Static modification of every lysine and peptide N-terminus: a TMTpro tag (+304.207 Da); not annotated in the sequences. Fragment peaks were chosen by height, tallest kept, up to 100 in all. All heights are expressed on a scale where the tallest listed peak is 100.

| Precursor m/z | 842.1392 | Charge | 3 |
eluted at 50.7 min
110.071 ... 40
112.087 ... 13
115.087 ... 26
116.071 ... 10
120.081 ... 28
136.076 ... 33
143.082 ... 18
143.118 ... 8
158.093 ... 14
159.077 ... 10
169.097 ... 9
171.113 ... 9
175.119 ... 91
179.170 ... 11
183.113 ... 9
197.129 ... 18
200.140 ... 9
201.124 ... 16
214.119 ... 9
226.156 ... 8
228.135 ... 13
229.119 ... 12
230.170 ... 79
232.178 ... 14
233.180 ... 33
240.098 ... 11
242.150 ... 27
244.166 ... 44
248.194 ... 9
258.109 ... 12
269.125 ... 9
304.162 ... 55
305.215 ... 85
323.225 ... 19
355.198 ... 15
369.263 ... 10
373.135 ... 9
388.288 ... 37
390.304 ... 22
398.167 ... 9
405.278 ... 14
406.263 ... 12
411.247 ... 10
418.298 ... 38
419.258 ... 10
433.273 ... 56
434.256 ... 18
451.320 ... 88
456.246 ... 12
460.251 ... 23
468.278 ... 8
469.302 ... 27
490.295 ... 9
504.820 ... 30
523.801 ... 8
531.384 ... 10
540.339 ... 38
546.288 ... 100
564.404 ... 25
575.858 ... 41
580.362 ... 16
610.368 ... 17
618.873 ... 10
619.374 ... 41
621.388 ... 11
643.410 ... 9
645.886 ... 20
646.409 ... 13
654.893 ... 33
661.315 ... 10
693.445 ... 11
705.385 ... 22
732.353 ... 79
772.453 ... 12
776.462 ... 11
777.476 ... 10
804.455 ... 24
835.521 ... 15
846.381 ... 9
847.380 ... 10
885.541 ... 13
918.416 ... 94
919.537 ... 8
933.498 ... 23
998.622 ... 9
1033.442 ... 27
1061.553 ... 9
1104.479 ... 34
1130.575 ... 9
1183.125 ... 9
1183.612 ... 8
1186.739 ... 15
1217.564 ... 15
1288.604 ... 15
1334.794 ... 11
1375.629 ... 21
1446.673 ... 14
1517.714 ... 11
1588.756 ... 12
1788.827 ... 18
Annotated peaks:
y1+ +R: 175.119
y4+ +PTS: 460.251
y9+: 1334.794
b1+ +I: 418.298
b2+ +L: 531.384
b3+ +D: 646.409
y1-NH3+: 158.093
a1+: 390.304
immonium R-NH3: 112.087
intact tag: 305.215
Top candidate: ILDATDQESLELKPTSR (prob. 90%)
Calculated mass: 2523.4041 Da; Intensity explained: 14%; Backbone bonds with an ion: 6 of 16; Protein match: Dyslexia-associated protein KIAA0319-like protein (KIAA0319L, Q8IZA0); Protein positions: 970-986; Observed mass: 2523.396 Da

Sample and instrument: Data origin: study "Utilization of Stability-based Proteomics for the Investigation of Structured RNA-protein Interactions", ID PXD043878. Biological source: Homo sapiens. Recorded for this sample: strain: LNCaP; material: nuclear lysate. Cleaved with trypsin. Instrument used: Orbitrap Exploris 480. Fragmentation used: HCD.